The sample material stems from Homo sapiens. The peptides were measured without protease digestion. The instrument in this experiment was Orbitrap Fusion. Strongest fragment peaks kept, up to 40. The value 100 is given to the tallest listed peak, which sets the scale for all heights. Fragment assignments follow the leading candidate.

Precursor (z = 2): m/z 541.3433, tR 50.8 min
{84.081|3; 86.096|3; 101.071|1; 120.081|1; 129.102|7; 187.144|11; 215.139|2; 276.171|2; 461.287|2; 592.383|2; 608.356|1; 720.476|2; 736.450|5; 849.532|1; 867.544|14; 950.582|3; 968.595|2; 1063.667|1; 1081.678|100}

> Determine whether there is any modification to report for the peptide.
None to report.

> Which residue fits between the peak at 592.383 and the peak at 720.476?
gap=128.093; residue=lysine (K); residue mass=128.095

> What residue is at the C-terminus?
L/I = leucine or isoleucine.

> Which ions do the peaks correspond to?
84.08 imm(K-NH3), 86.10 imm(L/I), 120.08 imm(F), 187.14 a(2), 215.14 b(2), 461.29 FKKG internal, 592.38 y(5), 720.48 y(6), 867.54 y(7), 950.58 b(8), 1081.68 parent

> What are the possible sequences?
* TIFKKGFKL (0.99)

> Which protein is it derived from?
Replication factor C subunit 5 (RFC5, P40937), residues 113 to 121.